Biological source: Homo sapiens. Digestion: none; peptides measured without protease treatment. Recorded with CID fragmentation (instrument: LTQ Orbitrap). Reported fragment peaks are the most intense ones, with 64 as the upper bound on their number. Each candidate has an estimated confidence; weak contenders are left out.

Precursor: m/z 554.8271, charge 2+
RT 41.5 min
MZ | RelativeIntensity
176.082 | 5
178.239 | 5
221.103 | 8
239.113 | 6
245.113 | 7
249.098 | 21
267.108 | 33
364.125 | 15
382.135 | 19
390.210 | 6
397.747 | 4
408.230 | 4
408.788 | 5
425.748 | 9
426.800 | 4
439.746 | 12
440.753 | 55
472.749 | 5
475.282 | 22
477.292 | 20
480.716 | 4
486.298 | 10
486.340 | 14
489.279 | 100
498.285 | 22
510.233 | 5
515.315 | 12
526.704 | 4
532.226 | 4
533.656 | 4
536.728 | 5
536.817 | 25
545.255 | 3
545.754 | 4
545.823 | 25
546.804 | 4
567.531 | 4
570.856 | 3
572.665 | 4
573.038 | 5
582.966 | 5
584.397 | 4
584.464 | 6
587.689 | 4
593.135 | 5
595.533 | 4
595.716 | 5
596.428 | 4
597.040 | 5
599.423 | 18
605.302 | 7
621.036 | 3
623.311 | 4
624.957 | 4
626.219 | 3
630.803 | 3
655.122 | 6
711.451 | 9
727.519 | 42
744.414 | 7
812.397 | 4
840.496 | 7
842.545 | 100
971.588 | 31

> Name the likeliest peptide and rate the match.
* HEDKIRVVL: very high

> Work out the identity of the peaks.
{"y4": 486.340, "y5": 599.423, "y6": 727.519, "y7": 842.545, "y8": 971.588, "y8 2+": 486.298, "b2": 267.108, "b3": 382.135, "b4": 510.233, "b5": 623.311, "b6 2+": 390.210, "b7 2+": 439.746, "b8 2+": 489.279, "y8-H2O 2+": 477.292, "b2-H2O": 249.098, "b3-H2O": 364.125, "b5-H2O": 605.302, "a2": 239.113, "parent-H2O 2+": 545.823}

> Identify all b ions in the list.
b2, b3, b4, b5, b6, b7 and b8.

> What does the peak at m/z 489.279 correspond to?
The identity of the m/z 489.279 peak is b8 2+: the first 8 residues (HEDKIRVV), charge 2+.

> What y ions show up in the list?
y4, y5, y6, y7 and y8.

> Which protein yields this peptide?
EH domain-containing protein 2 (EHD2, Q9NZN4), residues 210 to 218; number of other genes with the same peptide: 1.